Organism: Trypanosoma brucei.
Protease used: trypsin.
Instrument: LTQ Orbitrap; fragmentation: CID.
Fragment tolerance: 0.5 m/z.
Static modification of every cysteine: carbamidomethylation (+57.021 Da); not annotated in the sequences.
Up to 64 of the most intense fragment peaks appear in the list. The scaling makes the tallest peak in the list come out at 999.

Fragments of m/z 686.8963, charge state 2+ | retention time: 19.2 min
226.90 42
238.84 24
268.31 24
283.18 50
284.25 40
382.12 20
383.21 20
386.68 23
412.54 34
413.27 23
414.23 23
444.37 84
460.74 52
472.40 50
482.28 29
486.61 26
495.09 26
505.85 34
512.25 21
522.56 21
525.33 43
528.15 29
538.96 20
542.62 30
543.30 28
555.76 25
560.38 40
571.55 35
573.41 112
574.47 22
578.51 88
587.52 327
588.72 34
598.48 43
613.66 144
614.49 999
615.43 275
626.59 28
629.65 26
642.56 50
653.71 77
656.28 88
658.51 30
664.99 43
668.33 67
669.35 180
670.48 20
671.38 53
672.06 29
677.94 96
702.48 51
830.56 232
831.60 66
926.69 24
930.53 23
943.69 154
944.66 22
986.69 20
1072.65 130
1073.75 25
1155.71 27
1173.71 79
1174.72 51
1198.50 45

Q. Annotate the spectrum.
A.
m/z 444.37: y4
m/z 573.41: y5 +E
m/z 702.48: y6 +E
m/z 830.56: y7 +K
m/z 943.69: y8 +L
m/z 472.40: y8^2
m/z 1072.65: y9 +E
m/z 1173.71: y10 +T
m/z 587.52: y10^2
m/z 543.30: b5
m/z 986.69: b9
m/z 926.69: y8-NH3
m/z 1155.71: y10-H2O
m/z 578.51: y10-H2O^2
m/z 283.18: b3-H2O
m/z 413.27: b4-NH3
m/z 525.33: b5-H2O
m/z 677.94: precursor-H2O^2
m/z 574.47: y5 isotope
m/z 831.60: y7 isotope
m/z 944.66: y8 isotope
m/z 1073.75: y9 isotope
m/z 1174.72: y10 isotope

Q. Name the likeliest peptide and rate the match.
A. AKTELKEEGIVR 0.99